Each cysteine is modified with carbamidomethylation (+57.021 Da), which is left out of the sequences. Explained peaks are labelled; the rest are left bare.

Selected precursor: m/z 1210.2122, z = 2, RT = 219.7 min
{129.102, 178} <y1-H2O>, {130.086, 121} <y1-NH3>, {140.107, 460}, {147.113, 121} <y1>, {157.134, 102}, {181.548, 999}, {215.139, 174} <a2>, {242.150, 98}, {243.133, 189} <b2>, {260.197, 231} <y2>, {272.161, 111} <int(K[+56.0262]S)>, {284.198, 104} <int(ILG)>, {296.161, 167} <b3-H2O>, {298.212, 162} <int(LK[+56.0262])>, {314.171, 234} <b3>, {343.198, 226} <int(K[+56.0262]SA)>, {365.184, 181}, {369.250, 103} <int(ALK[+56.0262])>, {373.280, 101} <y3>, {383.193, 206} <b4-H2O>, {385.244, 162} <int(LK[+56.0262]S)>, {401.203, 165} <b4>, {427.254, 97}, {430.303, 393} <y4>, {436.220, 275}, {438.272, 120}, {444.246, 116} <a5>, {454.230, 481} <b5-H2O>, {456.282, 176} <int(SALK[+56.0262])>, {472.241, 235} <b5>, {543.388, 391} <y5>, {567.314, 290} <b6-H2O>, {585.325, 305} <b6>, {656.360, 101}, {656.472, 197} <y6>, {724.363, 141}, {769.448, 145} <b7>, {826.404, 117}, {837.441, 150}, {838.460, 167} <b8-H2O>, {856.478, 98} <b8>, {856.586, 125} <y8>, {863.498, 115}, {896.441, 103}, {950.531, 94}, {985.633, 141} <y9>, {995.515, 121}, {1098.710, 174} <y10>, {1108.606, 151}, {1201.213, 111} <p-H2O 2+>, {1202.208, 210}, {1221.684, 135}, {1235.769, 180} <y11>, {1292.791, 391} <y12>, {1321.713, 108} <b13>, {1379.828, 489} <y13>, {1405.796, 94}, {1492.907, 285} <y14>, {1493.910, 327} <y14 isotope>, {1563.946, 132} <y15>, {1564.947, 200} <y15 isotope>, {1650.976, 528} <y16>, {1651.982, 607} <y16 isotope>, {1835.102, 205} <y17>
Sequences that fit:
1. ELASALK[+56.0262]SALSGHLETVILGLLK	probable
Mods: propionylation on K7
Molecular formula: C110H191N27O33
Monoisotopic mass: 2418.4098 Da
Share of listed intensity explained: 72%
Neutral mass: 2418.410 Da
Residues the ladder does not order: E1-L2, T16-V17

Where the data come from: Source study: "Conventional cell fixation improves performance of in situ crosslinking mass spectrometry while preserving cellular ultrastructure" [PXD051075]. The study covers Escherichia coli and Homo sapiens. The sample: strain: A549; material: cells; treatment: no fixation; dose: 1 mM labeling reagent; time: 30 min labeling; medium: Ham's F-12K with 10% FBS. Proteins were subjected to digestion with trypsin. The instrument was Orbitrap Eclipse, and the fragmentation method was HCD.